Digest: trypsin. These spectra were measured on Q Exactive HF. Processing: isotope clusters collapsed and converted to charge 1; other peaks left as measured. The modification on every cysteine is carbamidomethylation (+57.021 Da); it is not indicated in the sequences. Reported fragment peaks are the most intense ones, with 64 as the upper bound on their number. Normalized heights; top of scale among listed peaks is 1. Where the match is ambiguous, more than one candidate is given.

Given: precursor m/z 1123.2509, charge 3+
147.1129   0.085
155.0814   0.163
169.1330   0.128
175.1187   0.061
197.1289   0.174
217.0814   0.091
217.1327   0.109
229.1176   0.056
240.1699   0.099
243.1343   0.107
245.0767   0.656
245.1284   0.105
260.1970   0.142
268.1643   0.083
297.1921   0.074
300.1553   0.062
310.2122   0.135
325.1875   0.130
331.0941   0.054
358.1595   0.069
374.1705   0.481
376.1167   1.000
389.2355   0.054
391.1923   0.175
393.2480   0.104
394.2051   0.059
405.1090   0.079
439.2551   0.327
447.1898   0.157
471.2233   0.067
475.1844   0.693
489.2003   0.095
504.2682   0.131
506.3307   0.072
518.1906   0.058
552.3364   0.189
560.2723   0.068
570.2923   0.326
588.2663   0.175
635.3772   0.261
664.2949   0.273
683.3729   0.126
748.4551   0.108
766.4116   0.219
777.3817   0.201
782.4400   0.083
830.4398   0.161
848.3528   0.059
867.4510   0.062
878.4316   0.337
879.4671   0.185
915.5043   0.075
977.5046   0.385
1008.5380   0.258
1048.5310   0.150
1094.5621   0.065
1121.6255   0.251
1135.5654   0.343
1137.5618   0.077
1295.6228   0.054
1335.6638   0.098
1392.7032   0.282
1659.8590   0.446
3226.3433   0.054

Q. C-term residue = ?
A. That is lysine (K).

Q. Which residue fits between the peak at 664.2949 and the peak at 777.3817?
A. For a gap of 113.0868, the match is leucine or isoleucine (L/I), with residue mass 113.0841.

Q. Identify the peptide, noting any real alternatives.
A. DEMVLPFEPVPVLEIPGIGSLSAVTLCDELK
Match confidence: confident

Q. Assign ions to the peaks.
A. 147.1129: y1, 155.0814: int(PG), 169.1330: int(PV-CO), 197.1289: int(PV), 217.0814: a2, 217.1327: int(PF-CO), 243.1343: int(LE), 245.0767: b2, 245.1284: int(PF), 260.1970: y2, 268.1643: int(IPG), 310.2122: int(VLP), 325.1875: int(PGIG), 358.1595: int(DEL), 374.1705: int(PFE), 376.1167: b3, 389.2355: y3, 393.2480: int(PVPV), 405.1090: int(CDE), 439.2551: int(PVLE), 447.1898: a4, 471.2233: int(PFEP), 475.1844: b4, 504.2682: y4, 506.3307: int(PVPVL), 518.1906: int(LCDE), 552.3364: int(PVLEI), 560.2723: a5, 570.2923: int(PFEPV), 588.2663: b5, 635.3772: int(PVPVLE), 664.2949: y5, 777.3817: y6, 830.4398: y16(2+), 878.4316: y7, 977.5046: y8, 1048.5310: y9, 1135.5654: y10, 1335.6638: y12, 1392.7032: y13, 1659.8590: y16

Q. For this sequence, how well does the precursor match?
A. Since the calculated m/z is 1123.2520, the error works out to -1.0 ppm.